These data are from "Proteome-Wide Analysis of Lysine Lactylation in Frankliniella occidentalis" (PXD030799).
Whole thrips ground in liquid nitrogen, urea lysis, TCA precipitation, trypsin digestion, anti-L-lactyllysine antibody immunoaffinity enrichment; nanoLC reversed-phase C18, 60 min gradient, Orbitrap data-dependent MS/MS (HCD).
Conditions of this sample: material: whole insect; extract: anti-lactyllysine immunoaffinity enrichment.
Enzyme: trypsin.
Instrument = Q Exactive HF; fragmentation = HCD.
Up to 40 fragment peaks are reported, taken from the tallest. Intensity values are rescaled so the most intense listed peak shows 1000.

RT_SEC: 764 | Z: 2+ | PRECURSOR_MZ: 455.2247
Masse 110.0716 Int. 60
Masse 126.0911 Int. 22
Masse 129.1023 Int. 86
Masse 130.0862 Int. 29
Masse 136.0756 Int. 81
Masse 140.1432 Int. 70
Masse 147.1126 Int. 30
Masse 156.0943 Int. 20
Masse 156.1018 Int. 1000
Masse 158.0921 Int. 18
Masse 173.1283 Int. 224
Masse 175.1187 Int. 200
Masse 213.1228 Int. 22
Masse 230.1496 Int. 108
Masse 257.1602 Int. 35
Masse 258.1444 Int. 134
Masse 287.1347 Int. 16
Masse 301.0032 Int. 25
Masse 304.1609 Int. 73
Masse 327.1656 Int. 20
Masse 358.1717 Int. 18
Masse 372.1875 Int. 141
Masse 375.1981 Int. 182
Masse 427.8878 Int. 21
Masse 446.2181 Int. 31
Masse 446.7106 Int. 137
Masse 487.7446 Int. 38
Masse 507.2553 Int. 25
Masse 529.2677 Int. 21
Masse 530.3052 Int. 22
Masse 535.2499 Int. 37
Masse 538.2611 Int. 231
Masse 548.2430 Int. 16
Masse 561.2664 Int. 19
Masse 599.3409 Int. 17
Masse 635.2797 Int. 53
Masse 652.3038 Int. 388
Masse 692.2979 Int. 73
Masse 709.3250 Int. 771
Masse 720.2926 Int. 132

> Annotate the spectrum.
136.0756 [Y immonium], 158.0921 [y1-17], 173.1283 [a1], 175.1187 [y1], 230.1496 [a2], 258.1444 [b2], 287.1347 [y2-17], 304.1609 [y2], 358.1717 [y3-17], 372.1875 [b3], 375.1981 [y3], 446.2181 [p-18(2+)], 446.7106 [p-17(2+)], 507.2553 [a4], 535.2499 [b4], 538.2611 [y4], 635.2797 [y5-17], 652.3038 [y5], 692.2979 [y6-17], 709.3250 [y6]

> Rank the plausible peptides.
* K(+72.02)GNYAER (confidence 90%)

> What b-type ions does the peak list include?
b2, b3 and b4.